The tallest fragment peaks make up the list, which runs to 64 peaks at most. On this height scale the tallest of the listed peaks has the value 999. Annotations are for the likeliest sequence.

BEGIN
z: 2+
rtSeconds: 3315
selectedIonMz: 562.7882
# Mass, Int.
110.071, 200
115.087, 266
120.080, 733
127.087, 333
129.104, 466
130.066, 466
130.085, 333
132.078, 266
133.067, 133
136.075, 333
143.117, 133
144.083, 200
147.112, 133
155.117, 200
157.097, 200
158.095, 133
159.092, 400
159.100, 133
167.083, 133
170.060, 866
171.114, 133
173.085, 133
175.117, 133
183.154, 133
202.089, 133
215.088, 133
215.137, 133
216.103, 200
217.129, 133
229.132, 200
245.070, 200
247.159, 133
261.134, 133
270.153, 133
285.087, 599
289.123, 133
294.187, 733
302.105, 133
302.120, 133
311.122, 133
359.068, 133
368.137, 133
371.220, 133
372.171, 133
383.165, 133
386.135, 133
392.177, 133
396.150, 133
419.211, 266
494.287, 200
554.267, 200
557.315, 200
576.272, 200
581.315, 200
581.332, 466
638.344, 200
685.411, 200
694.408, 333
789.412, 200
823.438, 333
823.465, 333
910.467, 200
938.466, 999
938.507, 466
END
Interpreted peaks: Imm-F 120.08 | y1-H2O 129.10 | y1-NH3 130.09 | y1 147.11 | Imm-W 159.09 | y2 294.19 | precursor-NH3++ 554.27 | y5 581.33 | y6 694.41 | y7 823.47 | y8 938.47
Interpretation: WDELSSLFK - 99%
Calculated monoisotopic mass: 1123.5550 Da
Error: +6.1 ppm
Matched intensity: 32%
Observed mass: 1123.562 Da
Stretches of unproven order: S5-L7

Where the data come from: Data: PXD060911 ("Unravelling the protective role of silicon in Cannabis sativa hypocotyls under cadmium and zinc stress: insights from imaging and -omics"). The sample was taken from Cannabis sativa. Experimental condition: material: hypocotyl; treatment: cadmium + silicon. The protein sample was treated with trypsin for digestion. Data were collected with CID fragmentation on TripleTOF 6600.